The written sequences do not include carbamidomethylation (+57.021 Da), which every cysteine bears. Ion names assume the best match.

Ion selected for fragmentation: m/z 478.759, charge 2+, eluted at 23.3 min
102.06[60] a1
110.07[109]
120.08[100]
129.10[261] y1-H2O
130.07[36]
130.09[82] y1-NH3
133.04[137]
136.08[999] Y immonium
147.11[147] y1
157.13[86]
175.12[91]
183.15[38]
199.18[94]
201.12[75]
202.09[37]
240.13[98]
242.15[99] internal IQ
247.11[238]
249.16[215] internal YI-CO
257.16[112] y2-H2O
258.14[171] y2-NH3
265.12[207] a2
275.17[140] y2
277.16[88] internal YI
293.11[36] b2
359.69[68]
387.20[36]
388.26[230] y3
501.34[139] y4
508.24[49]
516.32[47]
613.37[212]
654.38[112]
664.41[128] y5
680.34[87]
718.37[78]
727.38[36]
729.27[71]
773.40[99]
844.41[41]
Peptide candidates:
- EYYIIQK [0.99]
Molecular formula: C46H69N9O13; Monoisotopic mass: 955.5015 Da; Share of listed intensity explained: 60%; Backbone bonds with an ion: 5 of 6; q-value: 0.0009; Measured neutral mass: 955.503 Da; Order taken from the database: E1-Y2

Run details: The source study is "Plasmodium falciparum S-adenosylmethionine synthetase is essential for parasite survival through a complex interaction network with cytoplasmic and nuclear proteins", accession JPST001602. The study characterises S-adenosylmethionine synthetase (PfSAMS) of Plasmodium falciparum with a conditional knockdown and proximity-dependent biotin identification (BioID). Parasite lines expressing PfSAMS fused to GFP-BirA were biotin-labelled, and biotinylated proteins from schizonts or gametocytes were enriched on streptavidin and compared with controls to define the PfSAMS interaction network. Experimental condition: organism: Plasmodium falciparum; strain: NF54; extract: streptavidin pull-down of biotinylated proteins; method: nanoLC-MS/MS Orbitrap Exploris 480 DDA positive mode. The peptides come from proteins digested with trypsin. Fragmentation mode: HCD.